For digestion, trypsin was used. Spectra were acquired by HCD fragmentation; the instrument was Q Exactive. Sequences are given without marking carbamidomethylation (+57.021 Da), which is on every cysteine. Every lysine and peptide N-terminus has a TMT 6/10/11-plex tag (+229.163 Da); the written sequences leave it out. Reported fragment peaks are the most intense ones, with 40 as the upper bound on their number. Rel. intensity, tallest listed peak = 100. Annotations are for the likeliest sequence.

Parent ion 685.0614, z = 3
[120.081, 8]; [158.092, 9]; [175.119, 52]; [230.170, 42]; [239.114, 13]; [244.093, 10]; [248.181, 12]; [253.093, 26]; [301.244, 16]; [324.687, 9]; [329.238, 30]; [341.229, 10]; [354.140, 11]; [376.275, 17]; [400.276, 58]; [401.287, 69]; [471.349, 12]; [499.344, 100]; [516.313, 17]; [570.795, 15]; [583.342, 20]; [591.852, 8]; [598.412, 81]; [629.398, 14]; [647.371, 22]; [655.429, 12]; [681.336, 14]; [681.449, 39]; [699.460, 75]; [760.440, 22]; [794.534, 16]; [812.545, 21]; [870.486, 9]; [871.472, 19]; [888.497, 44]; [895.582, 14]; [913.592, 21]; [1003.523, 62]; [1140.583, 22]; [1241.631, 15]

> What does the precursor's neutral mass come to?
Subtract 1.00728 from the m/z and multiply the result by 3: 2052.162 Da.

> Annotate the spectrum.
y1 +R 175.119; y3 +LL 401.287; y4 +D 516.313; y5 +I 629.398; y6 +M 760.440; y7 +Q 888.497; y8 +D 1003.523; y9 +H 1140.583; y9++ 570.795; y10 +T 1241.631; b1 +V 329.238; b2 +A 400.276; b3 +V 499.344; b4 +V 598.412; b5 +T 699.460; b6 +L 812.545; b7 +T 913.592; b9++ +HD 583.342; b10++ +Q 647.371; y1-NH3 158.092; y7-H2O 870.486; y7-NH3 871.472; b5-H2O 681.449; b6-H2O 794.534; b7-H2O 895.582; a1 301.244; a3 471.349; internal-TH 239.114; internal-DQ 244.093; internal-HD 253.093; internal-THD 354.140; whole tag 230.170

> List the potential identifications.
VAVVTLTHDQMIDLLR, 99%

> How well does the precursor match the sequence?
The m/z calculates to 685.0608, so the error is +0.9 ppm.

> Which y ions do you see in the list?
y1, y3, y4, y5, y6, y7, y8, y9 and y10.

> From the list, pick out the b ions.
b1, b2, b3, b4, b5, b6, b7, b9 and b10.